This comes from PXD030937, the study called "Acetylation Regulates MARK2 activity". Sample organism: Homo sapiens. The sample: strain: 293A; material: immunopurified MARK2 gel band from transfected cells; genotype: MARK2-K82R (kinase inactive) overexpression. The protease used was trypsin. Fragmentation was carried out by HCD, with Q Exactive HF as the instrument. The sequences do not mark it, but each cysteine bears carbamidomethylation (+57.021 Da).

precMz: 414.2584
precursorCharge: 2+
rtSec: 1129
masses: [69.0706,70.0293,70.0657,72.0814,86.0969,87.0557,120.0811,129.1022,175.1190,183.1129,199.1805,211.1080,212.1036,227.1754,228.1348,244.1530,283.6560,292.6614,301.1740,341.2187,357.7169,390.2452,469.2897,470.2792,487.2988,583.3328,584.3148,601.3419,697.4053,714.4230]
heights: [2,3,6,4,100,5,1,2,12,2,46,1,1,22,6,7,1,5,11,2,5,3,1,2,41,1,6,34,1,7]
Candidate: ILNPSKR
Confidence: 0.98
PTMs: none
Formula: C36H66N12O10
Bonds covered: 5 of 6
Source protein: Serine/threonine-protein kinase MARK2 (MARK2, Q7KZI7)
Protein positions: 286-292
Taxon: Homo sapiens
Cleavage: one end was not made by the enzyme
Order taken from the database: S5-K6
Fragment ions: 175.12 (y1), 390.25 (y3), 487.30 (y4), 244.15 (y4++), 601.34 (y5), 301.17 (y5++), 714.42 (y6), 357.72 (y6++), 227.18 (b2), 341.22 (b3), 469.29 (y4-H2O), 583.33 (y5-H2O), 584.31 (y5-NH3), 292.66 (y5-NH3++), 697.41 (y6-NH3), 199.18 (a2), 212.10 (internal NP), 228.13 (internal LN), 70.07 (Imm-P), 86.10 (Imm-L/I), 87.06 (Imm-N)